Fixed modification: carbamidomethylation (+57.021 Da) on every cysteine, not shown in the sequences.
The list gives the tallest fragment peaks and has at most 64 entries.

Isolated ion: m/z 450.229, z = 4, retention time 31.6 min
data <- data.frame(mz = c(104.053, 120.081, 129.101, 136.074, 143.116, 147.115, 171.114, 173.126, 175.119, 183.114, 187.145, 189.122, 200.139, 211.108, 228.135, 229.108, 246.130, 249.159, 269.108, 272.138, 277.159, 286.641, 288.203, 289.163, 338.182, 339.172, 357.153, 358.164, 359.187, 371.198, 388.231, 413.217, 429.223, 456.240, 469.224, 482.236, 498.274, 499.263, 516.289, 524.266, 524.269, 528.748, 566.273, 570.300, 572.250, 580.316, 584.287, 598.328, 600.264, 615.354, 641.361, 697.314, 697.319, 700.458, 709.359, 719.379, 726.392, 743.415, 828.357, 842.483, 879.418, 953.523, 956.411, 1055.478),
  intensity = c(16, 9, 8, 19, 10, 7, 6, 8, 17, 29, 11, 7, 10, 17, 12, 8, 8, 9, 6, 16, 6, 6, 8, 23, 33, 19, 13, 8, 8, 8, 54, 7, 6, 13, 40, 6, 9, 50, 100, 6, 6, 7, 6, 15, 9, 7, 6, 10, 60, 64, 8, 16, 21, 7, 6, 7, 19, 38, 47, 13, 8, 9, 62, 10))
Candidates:
* TVHMMPMQVQVQVNR: very high, 99%
Modified residues: none
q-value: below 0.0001
Taxon: Homo sapiens
What each peak is: 175.119 = y1 | 289.163 = y2 | 388.231 = y3 | 516.289 = y4 | 615.354 = y5 | 743.415 = y6 | 842.483 = y7 | 338.182 = b3 | 469.224 = b4 | 600.264 = b5 | 697.314 = b6 | 828.357 = b7 | 956.411 = b8 | 1055.478 = b9 | 272.138 = y2-NH3 | 371.198 = y3-NH3 | 498.274 = y4-H2O | 499.263 = y4-NH3 | 598.328 = y5-NH3 | 726.392 = y6-NH3 | 953.523 = y8-NH3 | 183.114 = b2-H2O | 697.319 = b12-NH3^2+ | 173.126 = a2 | 200.139 = internal-QV-CO | 228.135 = internal-QV | 269.108 = internal-HM | 584.287 = internal-PMQVQ | 104.053 = Imm-M

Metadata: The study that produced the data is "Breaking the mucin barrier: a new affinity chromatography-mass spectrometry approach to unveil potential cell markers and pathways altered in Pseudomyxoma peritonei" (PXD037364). The study's record names Homo sapiens and Trypanosoma cruzi cruzi. The study develops an affinity chromatography protocol to deplete glycoproteins, albumin and immunoglobulins from mucinous pseudomyxoma peritonei tumours so that their proteome can be measured. Soft and hard mucin samples from low- and high-grade tumours were compared with control appendix and normal colon tissue by SWATH label-free quantification. Digested with trypsin. Data were collected on TripleTOF 6600.